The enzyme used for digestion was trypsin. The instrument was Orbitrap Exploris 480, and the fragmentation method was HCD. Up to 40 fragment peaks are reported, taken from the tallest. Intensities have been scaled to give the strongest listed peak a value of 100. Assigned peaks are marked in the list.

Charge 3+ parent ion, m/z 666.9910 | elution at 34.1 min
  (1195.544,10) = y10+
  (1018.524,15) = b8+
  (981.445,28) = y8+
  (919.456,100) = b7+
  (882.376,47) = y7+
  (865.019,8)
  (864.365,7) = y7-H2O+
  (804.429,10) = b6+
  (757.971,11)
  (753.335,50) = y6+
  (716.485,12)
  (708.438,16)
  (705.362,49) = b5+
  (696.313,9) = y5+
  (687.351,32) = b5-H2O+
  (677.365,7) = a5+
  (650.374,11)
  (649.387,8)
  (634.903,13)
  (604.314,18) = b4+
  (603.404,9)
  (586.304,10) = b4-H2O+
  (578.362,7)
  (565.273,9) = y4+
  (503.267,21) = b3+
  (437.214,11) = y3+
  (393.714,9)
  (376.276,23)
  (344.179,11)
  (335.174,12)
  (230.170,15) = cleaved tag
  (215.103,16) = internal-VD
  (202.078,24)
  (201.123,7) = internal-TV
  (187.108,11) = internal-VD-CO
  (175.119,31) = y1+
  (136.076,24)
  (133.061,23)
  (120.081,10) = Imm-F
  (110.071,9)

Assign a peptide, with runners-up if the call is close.
(tmt)-GTDTTVDVVEGMQFDR
Match confidence: 0.99

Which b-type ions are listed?
b3, b4, b5, b6, b7 and b8.